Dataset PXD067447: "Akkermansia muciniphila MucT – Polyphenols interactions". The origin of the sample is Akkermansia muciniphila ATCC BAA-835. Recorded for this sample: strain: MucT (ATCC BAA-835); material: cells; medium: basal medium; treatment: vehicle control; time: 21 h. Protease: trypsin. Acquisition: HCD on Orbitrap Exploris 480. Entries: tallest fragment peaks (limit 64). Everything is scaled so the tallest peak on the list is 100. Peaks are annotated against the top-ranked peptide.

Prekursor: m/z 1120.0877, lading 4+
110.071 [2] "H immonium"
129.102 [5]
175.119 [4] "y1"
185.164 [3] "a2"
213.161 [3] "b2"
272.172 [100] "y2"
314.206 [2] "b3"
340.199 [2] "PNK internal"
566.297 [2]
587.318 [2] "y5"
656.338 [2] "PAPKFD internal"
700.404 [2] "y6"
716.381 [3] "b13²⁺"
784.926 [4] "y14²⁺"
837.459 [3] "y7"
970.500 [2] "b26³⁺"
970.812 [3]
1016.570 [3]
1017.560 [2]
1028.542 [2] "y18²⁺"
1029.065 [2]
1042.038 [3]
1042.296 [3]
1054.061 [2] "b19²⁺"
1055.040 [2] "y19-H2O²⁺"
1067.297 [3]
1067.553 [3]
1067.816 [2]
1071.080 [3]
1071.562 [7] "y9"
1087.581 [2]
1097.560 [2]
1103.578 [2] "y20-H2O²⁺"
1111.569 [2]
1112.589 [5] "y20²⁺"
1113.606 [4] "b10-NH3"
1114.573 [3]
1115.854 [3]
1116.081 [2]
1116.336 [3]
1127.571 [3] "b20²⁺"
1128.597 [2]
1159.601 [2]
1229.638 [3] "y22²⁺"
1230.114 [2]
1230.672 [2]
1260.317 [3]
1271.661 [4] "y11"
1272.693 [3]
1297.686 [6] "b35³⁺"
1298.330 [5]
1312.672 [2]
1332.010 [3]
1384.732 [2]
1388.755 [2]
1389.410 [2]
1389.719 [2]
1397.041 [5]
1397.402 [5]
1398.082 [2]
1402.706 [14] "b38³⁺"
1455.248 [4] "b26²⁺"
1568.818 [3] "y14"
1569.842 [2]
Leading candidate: LVTPNKNYSITEAVETMKSFPAPKFDPTVTVSFHLTVDPR
ID confidence: 90%
Mods: none | Elemental formula: C204H318N50O61S | Theoretical neutral mass: 4476.3039 Da | Precursor error: +4.0 ppm | Cleavages seen: 15 of 39 | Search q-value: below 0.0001 | Neutral mass: 4476.322 Da | Residues whose order the peaks leave open: L1-V2, P4-A13, V14-K18, P21-A22, P23-D26, P27-V29, T30-V31, S32-F33, T36-D38